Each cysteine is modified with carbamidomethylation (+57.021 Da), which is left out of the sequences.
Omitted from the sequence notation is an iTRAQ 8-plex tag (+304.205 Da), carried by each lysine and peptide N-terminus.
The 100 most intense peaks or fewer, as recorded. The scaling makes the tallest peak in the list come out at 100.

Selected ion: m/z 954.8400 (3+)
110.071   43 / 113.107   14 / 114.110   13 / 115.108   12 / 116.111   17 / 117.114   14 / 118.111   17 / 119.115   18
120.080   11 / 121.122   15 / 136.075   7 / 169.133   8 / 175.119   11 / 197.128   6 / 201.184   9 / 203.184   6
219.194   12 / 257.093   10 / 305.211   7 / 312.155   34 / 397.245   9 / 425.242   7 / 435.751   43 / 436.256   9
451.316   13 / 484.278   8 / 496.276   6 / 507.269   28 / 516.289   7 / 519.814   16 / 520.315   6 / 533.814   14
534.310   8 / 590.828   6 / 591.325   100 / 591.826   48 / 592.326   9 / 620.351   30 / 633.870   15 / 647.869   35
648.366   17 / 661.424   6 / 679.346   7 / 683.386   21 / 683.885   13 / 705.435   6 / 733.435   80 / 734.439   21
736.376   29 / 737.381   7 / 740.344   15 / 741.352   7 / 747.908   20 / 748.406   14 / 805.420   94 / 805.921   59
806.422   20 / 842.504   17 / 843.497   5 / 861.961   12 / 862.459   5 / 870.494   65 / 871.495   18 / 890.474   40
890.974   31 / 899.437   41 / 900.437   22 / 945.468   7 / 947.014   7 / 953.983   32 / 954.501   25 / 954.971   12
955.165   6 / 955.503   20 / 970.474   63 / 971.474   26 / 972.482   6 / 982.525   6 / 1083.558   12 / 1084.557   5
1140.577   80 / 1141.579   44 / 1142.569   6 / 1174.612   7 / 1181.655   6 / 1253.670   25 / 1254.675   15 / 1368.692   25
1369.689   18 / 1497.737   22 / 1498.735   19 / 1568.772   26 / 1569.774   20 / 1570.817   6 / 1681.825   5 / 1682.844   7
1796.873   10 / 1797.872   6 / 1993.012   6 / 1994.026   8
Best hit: SDILHPVDIAEDIGIAYGYNNIR
How sure: 0.99
PTMs: only the fixed ones
Molecular formula: C121[13C]7H200N33[15N]O40
Theoretical neutral mass: 2861.4866 Da
Bond coverage: 19 of 22
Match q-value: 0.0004
Protein match: phenylalanine--tRNA ligase (PHATRDRAFT_27709, B7G0G3)
Protein's organism: Phaeodactylum tricornutum
Observed mass: 2861.498 Da
Order not fixed by the main ion series: S1-D2, N20-I22
Explained peaks: 110.07 (immonium H) | 113.11 (reporter ion) | 114.11 (reporter ion) | 115.11 (reporter ion) | 116.11 (reporter ion) | 117.11 (reporter ion) | 118.11 (reporter ion) | 119.12 (reporter ion) | 121.12 (reporter ion) | 136.08 (immonium Y) | 169.13 (internal-PV-CO) | 175.12 (y1) | 197.13 (internal-PV) | 305.21 (cleaved tag) | 312.16 (internal-PVD) | 425.24 (internal-PVDI) | 435.75 (b5++) | 436.26 (b5++ isotope) | 484.28 (b6++) | 496.28 (internal-PVDIA) | 507.27 (b2) | 516.29 (y4) | 533.81 (b7++) | 591.33 (b8++) | 591.83 (b8++ isotope) | 592.33 (b8++ 2nd isotope) | 620.35 (b3) | 647.87 (b9++) | 648.37 (b9++ isotope) | 679.35 (y5) | 683.39 (b10++) | 683.89 (b10++ isotope) | 733.44 (b4) | 734.44 (b4 isotope) | 736.38 (y6) | 737.38 (y6 isotope) | 747.91 (b11++) | 748.41 (b11++ isotope) | 805.42 (b12++) | 805.92 (b12++ isotope) | 806.42 (b12++ 2nd isotope) | 842.50 (a5) | 861.96 (b13++) | 862.46 (b13++ isotope) | 870.49 (b5) | 871.50 (b5 isotope) | 890.47 (b14++) | 890.97 (b14++ isotope) | 899.44 (y7) | 900.44 (y7 isotope) | 947.01 (b15++) | 970.47 (y8) | 971.47 (y8 isotope) | 972.48 (y8 2nd isotope) | 982.53 (b16++) | 1083.56 (y9) | 1084.56 (y9 isotope) | 1140.58 (y10) | 1141.58 (y10 isotope) | 1181.66 (b8) | 1253.67 (y11) | 1254.68 (y11 isotope) | 1368.69 (y12) | 1369.69 (y12 isotope) | 1497.74 (y13) | 1498.74 (y13 isotope) | 1568.77 (y14) | 1569.77 (y14 isotope) | 1681.83 (y15) | 1796.87 (y16) | 1797.87 (y16 isotope) | 1993.01 (y18) | 1994.03 (y18 isotope)

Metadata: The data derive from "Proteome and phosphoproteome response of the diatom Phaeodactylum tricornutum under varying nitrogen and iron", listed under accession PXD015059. The biological material was derived from Phaeodactylum tricornutum. Recorded for this sample: material: cells. The protease here was trypsin. Instrument | LTQ Orbitrap Velos.